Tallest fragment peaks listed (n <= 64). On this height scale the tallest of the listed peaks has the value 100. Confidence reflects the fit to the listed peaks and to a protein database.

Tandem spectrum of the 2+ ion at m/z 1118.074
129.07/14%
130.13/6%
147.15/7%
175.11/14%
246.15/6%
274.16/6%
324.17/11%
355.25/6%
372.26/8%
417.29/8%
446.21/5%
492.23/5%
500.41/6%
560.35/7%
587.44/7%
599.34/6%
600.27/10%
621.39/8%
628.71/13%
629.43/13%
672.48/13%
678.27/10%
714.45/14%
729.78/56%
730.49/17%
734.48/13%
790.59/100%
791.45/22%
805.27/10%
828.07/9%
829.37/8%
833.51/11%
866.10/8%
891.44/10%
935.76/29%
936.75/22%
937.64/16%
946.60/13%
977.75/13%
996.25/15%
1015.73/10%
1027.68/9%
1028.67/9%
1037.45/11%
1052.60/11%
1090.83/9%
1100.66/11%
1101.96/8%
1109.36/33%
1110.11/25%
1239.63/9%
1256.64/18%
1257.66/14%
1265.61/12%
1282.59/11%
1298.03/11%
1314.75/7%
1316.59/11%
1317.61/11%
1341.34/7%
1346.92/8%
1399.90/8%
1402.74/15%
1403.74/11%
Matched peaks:
m/z 129.07: y1-H2O
m/z 147.15: y1
m/z 246.15: y2
m/z 446.21: y4
m/z 492.23: b4
m/z 560.35: y5
m/z 621.39: b5
m/z 734.48: b6
m/z 833.51: b7
m/z 891.44: y8
m/z 1100.66: b9-NH3 or y10-H2O
m/z 1109.36: precursor-H2O^2
m/z 1265.61: y11
m/z 1402.74: y12
m/z 1403.74: y12 13C
First choice: SFKEEIVHFNISEDNTVVK
How sure: 99%
PTMs: none | Formula: C100H155N25O33 | Calculated monoisotopic mass: 2234.1219 Da | Share of listed intensity explained: 19% | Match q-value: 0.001 | Protein match: Small subunit processome component 20 homolog (Utp20, Q5XG71) | Location: 984-1002 | Taxon: Mus musculus | Stretches of unproven order: S1-E4, F9-I11, S12-D14, T16-V17

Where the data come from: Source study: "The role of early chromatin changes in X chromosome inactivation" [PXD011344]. Sample organism: Mus musculus. The sample: strain: TX1072 female embryonic stem cell line or derived clone; material: embryonic stem cell nuclear extract; extract: anti-FLAG immunoprecipitation, on-bead digest. Digest: trypsin. Setup: Orbitrap Fusion, HCD. Expect fragment mass errors of up to 0.5 m/z.